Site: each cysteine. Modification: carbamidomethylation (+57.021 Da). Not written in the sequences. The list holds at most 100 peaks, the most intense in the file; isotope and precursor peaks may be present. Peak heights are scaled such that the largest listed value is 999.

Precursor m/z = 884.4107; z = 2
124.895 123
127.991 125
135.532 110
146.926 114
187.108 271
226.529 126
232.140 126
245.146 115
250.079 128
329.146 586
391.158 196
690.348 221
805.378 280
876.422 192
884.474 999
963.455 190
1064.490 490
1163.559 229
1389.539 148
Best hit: DVNFEVTSADGSQSVGR
Conf.: high, 99%
Formula: C72H114N22O30
Matched intensity: 54%
Bonds covered: 8 of 16
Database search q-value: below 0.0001
Residues whose order the peaks leave open: D1-N3, F4-E5, G11-V15, G16-R17
Marked peaks: 187.108 (a2) | 232.140 (y2) | 329.146 (b3) | 690.348 (y7) | 805.378 (b7) | 876.422 (y9) | 963.455 (b9) | 1064.490 (y11) | 1163.559 (y12)

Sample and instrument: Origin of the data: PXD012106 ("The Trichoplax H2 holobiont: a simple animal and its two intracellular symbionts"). The sample comes from Trichoplax sp. H2. The peptides result from digestion with trypsin. Which instrument and fragmentation? Q Exactive and HCD.